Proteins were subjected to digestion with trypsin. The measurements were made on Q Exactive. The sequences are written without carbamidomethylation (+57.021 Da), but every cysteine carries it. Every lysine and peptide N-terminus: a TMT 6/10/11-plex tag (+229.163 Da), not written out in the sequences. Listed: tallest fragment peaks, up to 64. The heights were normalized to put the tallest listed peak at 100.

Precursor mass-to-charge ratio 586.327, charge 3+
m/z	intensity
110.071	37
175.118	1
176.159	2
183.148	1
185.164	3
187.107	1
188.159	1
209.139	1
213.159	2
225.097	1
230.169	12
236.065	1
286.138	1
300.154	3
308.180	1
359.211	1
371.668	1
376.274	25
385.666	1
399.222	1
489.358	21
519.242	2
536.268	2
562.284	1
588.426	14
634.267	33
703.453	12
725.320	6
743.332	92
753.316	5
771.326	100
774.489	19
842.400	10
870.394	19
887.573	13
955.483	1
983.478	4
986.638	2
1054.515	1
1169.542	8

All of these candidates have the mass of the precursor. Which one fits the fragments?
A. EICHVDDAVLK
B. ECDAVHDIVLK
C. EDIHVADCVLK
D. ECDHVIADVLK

Final answer: D, ECDHVIADVLK. Ion matches (b and y): 7 for A, 7 for B, 5 for C and 15 for D.

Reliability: very high
Assignments: 771.33 b(4) | 743.33 a(4) | 110.07 immonium H | 634.27 b(3) | 376.27 y(1) | 489.36 y(2) | 870.39 b(5) | 774.49 y(5) | 588.43 y(3) | 887.57 y(6) | 230.17 intact tag | 703.45 y(4) | 842.40 a(5) | 1169.54 b(8) | 753.32 b(4)-H2O | 983.48 b(6) | 185.16 internal VI-CO | 300.15 internal IAD | 986.64 y(7) | 519.24 b(2) | 213.16 internal VI | 359.21 b(1) | 1054.52 b(7) | 399.22 internal VIAD | 955.48 a(6) | 286.14 internal ADV